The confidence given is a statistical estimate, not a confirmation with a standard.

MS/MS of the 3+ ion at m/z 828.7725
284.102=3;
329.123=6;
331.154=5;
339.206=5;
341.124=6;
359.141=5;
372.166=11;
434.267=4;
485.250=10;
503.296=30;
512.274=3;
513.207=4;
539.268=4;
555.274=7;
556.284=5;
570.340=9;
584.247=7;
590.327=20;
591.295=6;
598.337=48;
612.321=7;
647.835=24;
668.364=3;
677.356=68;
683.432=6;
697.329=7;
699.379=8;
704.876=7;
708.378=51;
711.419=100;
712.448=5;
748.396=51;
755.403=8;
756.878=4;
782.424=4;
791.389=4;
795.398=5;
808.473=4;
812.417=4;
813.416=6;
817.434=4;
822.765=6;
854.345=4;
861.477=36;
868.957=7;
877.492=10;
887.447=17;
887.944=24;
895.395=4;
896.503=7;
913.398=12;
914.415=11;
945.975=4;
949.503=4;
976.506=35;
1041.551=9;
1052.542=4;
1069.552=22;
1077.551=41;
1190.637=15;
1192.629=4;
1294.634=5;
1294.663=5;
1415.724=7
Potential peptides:
1) YHALLIPSC[Propionamide]PGALTDLASSGSLAR (prob. 0.99)
Calculated monoisotopic mass: 2483.2842 Da
Precursor error: +4.6 ppm
Bonds covered: 16 of 23
Protein match: Glutamine amidotransferase-like class 1 domain-containing protein 1 (GATD1, Q8NB37)
Residues: 86-109
Protein's organism: Homo sapiens
Precursor neutral mass: 2483.296 Da
Assignments:
284.102=3 = ?;
329.123=6 = ?;
331.154=5 = ?;
339.206=5 = ?;
341.124=6 = ?;
359.141=5 = int. PSC[Propionamide];
372.166=11 = b3;
434.267=4 = ?;
485.250=10 = b4;
503.296=30 = y5;
512.274=3 = ?;
513.207=4 = ?;
539.268=4 = ?;
555.274=7 = int. PGALTD;
556.284=5 = ?;
570.340=9 = a5;
584.247=7 = int. PSC[Propionamide]PGA;
590.327=20 = y6;
591.295=6 = ?;
598.337=48 = b5;
612.321=7 = b11++;
647.835=24 = b12++;
668.364=3 = ?;
677.356=68 = y7;
683.432=6 = ?;
697.329=7 = ?;
699.379=8 = y15-H2O++;
704.876=7 = ?;
708.378=51 = y15++;
711.419=100 = b6;
712.448=5 = ?;
748.396=51 = y8;
755.403=8 = ?;
756.878=4 = ?;
782.424=4 = ?;
791.389=4 = ?;
795.398=5 = y16++;
808.473=4 = b7;
812.417=4 = b15++;
813.416=6 = ?;
817.434=4 = ?;
822.765=6 = prec-H2O+++;
854.345=4 = ?;
861.477=36 = y9;
868.957=7 = b16++;
877.492=10 = b8-H2O;
887.447=17 = y18++;
887.944=24 = y18++ isotope;
895.395=4 = ?;
896.503=7 = ?;
913.398=12 = ?;
914.415=11 = ?;
945.975=4 = ?;
949.503=4 = ?;
976.506=35 = y10;
1041.551=9 = a9;
1052.542=4 = ?;
1069.552=22 = b9;
1077.551=41 = y11;
1190.637=15 = y12;
1192.629=4 = ?;
1294.634=5 = ?;
1294.663=5 = b12;
1415.724=7 = ?

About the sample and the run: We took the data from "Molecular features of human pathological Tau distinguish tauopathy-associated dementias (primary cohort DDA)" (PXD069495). Organism: Homo sapiens. Recorded for this sample: material: cerebral cortex; clinical group: chronic traumatic encephalopathy; extract: sarkosyl-insoluble fraction. The digest was prepared with trypsin. Spectra were acquired on timsTOF Pro.